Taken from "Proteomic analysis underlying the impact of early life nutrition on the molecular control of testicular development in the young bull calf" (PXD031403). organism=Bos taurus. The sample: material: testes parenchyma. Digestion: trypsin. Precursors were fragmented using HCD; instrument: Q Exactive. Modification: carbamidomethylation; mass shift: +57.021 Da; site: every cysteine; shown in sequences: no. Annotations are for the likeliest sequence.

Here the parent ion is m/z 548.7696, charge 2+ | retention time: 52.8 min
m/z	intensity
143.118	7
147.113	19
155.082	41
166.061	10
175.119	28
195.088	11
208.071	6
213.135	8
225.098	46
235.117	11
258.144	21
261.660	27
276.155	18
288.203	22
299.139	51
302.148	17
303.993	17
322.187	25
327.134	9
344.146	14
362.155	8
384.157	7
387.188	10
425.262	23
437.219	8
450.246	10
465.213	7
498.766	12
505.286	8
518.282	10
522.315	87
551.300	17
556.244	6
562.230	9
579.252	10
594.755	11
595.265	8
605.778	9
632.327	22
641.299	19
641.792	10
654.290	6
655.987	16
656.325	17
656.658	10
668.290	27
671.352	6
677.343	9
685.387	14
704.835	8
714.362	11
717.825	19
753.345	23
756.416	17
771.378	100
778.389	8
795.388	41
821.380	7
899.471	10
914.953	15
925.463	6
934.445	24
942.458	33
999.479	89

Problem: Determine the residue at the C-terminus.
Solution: It is lysine (K).

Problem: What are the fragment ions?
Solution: 999.48 y8 | 155.08 b2 | 795.39 y6 | 942.46 y7 | 632.33 y5 | 258.14 y2-H2O | 147.11 y1 | 276.16 y2 | 302.15 b3 | 518.28 y4 | 579.25 b5 | 387.19 y3-H2O | 562.23 b5-NH3 | 437.22 a4 | 821.38 b7 | 465.21 b4

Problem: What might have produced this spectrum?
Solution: PGFYNLEEK (secure, 99%)

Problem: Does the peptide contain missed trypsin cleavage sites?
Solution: None present.

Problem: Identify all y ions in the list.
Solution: y1, y2, y4, y5, y6, y7 and y8.

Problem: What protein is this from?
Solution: Basement membrane-specific heparan sulfate proteoglycan core protein (LAMA1, F1MEG3), residues 491 to 499.